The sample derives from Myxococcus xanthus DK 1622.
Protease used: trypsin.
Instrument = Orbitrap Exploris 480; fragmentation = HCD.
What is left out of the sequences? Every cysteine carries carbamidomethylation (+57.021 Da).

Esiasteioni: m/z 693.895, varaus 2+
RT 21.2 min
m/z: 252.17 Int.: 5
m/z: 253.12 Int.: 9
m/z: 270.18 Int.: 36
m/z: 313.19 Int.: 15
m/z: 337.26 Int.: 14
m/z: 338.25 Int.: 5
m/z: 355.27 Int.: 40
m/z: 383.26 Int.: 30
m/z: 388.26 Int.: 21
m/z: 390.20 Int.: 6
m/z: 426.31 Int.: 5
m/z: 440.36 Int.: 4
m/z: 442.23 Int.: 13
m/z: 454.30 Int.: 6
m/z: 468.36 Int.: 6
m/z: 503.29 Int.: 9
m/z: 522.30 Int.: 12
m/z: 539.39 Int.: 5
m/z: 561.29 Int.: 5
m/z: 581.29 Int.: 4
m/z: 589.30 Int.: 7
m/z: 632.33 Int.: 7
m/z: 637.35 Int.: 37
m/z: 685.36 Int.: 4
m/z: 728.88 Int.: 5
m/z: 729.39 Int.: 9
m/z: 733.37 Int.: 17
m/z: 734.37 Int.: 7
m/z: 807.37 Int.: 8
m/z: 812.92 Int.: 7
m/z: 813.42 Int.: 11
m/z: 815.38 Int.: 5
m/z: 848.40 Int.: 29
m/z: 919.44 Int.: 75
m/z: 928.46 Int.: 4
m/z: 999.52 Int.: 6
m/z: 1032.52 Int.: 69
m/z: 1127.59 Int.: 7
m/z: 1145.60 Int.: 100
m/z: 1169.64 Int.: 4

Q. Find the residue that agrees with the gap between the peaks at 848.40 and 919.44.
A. Gap of 71.04 observed, consistent with residue mass 71.04 for alanine (A).

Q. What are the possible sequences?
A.
1) IKLLADTEDGLAK (prob. 99%)

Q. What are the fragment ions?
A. 388.26 is y4; 503.29 is y5; 733.37 is y7; 848.40 is y8; 919.44 is y9; 1032.52 is y10; 1145.60 is y11; 637.35 is y12++; 355.27 is b3; 468.36 is b4; 539.39 is b5; 1169.64 is b11; 1127.59 is y11-H2O; 337.26 is b3-H2O; 338.25 is b3-NH3; 440.36 is a4; 426.31 is int. KLLA

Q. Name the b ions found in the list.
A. b3, b4, b5 and b11.

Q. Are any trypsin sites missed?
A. 1 in total, after K2.

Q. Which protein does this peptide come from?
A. adenosine deaminase (add, Q1DC52), residues 36 to 48.

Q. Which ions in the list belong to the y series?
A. y4, y5, y7, y8, y9, y10, y11 and y12.